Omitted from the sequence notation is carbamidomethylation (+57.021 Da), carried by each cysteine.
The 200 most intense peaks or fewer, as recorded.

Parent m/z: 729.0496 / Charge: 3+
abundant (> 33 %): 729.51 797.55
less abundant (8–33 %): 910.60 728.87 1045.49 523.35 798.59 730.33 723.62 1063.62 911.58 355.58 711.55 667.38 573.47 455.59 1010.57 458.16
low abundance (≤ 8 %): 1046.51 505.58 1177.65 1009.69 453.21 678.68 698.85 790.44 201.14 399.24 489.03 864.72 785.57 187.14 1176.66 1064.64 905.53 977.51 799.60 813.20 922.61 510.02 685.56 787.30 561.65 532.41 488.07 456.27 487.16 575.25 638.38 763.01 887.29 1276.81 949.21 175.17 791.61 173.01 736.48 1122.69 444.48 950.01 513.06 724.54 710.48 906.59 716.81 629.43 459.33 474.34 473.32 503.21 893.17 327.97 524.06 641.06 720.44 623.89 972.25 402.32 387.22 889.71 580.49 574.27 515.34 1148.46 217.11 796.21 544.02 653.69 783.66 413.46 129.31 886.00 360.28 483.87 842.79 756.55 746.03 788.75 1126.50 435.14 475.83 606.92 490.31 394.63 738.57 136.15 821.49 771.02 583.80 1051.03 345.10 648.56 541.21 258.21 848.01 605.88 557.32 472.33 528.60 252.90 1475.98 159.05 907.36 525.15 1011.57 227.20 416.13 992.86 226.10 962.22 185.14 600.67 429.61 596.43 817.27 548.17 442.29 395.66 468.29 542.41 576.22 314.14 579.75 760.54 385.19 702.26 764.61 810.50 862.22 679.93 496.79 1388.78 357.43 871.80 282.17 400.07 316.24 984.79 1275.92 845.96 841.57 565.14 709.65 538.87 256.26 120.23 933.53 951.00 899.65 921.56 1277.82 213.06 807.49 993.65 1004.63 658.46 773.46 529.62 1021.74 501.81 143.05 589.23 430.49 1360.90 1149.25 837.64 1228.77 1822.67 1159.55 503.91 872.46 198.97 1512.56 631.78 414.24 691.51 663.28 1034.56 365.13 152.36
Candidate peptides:
* ADRFASAADASLVLSHDGIIR (high, 99%)
Formula: C94H153N29O31
Calculated mass: 2184.1287 Da
Share of listed intensity explained: 30%
Bond coverage: 15 of 20
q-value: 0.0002
Stretches of unproven order: A1-D2, R3-F4, S6-A8
Ions assigned: imm F (120.23); y1+ (175.17); b2+ (187.14); b9++ (453.21); b4-H2O+ (472.33); b4-NH3+ (473.32); b10++ (489.03); b4+ (490.31); y9++ (505.58); b11-H2O++ (523.35); b11++ (532.41); y5+ (573.47); y5+ iso1 (574.27); b13-H2O++ (629.43); b13++ (638.38); y12++ (641.06); y19+++ (667.38); y6+ (710.48); b15++ (738.57); b8-NH3+ (773.46); b8+ (790.44); b8+ iso1 (791.61); y7+ (797.55); y7+ iso1 (798.59); y16++ (813.20); b17++ (864.72); b18++ (893.17); b9+ (905.53); b9+ iso1 (906.59); y8+ (910.60); y8+ iso1 (911.58); y9+ (1009.69); b11-H2O+ (1045.49); b11+ (1063.62); b11+ iso1 (1064.64); y10+ (1122.69); b12+ (1176.66); b14+ (1388.78); b15+ (1475.98)

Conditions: Sample species: Methylorubrum extorquens PA1. Sample details: strain: PA1; material: bacterial cells. The enzyme used for digestion was trypsin. The spectra come from Orbitrap Fusion, and fragmentation was by HCD. Fragment m/z values are accurate only to about 0.5.